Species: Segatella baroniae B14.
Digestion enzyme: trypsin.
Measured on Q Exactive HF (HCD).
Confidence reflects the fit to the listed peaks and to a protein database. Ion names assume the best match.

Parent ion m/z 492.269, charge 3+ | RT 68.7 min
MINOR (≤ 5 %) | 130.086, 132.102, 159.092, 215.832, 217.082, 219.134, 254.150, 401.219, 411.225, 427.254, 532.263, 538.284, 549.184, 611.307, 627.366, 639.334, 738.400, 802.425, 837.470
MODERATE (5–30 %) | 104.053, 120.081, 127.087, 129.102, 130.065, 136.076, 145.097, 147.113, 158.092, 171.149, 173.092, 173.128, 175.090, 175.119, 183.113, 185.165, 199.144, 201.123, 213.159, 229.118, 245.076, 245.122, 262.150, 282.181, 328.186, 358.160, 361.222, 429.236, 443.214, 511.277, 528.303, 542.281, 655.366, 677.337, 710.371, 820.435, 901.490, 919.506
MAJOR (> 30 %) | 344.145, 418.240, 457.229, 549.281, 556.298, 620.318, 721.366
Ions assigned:
| m/z | ion |
|---|---|
| 418.240 | y4 |
| 549.281 | y5 |
| 721.366 | y7 |
| 620.318 | y6 |
| 556.298 | b5 |
| 344.145 | DEV internal |
| 457.229 | b4 |
| 245.076 | DE internal |
| 185.165 | a2 |
| 820.435 | y8 |
| 443.214 | DEVV internal |
| 655.366 | b6 |
| 175.119 | y1 |
| 328.186 | b3 |
| 104.053 | imm(M) |
| 358.160 | LDE internal |
| 528.303 | a5 |
| 229.118 | LD internal |
| 201.123 | VT internal |
| 919.506 | y9 |
| 245.122 | y2-NH3 |
| 213.159 | b2 |
| 145.097 | TA-CO internal |
| 262.150 | y2 |
| 183.113 | VT-H2O internal |
| 361.222 | y3 |
| 173.128 | VT-CO internal |
| 199.144 | VV internal |
| 171.149 | VV-CO internal |
| 429.236 | a4 |
| 901.490 | y9-H2O |
| 173.092 | TA internal |
| 158.092 | y1-NH3 |
| 802.425 | y8-H2O |
| 217.082 | DE-CO internal |
| 427.254 | EVVV internal |
| 538.284 | b5-H2O |
| 401.219 | y4-NH3 |
| 627.366 | a6 |
| 837.470 | b8-H2O |
Top candidate: VLDEVVVTAMGVSR
Match confidence: very high, 99%
Modified residues: none | Formula: C63H111N17O21S | Theoretical neutral mass: 1473.7861 Da | Explained intensity: 82% | Backbone bonds with an ion: 12 of 13 | Source protein: Putative membrane protein (PBR_2390, D8DUB4) | Position in protein: 98-111 | Taxon: Segatella baroniae | Neutral mass: 1473.785 Da